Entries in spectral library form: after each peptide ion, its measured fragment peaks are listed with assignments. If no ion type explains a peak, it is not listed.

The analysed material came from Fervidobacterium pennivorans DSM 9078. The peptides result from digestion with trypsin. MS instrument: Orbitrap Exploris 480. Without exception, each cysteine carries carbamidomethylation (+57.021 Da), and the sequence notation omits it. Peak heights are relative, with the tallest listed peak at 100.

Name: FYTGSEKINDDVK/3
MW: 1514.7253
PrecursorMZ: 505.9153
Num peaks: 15
120.081 100 imm. F
129.102 81 y1-H2O
130.086 19 y1-NH3
136.076 85 imm. Y
147.113 39 y1
159.076 7 internal TG
228.172 4 y2-H2O
246.181 31 y2
283.144 35 a2
311.136 4 b2
552.780 4 y10 2+
590.278 8 y5
603.305 10 y11 2+
703.361 8 y6
831.456 6 y7
Estimated confidence: 99%

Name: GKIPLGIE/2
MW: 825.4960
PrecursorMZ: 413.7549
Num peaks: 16
130.049 28 y1-H2O
148.060 100 y1
169.097 5 b2-NH3
186.123 31 b2
243.133 6 y2-H2O
261.145 7 y2
268.165 26 internal PLG
281.197 12 b3-H2O
299.208 15 b3
509.345 7 b5
528.298 7 y5
548.351 7 b6-H2O
549.344 7 b6-NH3
566.367 36 b6
661.436 5 b7-H2O
679.449 5 b7
Estimated confidence: 98%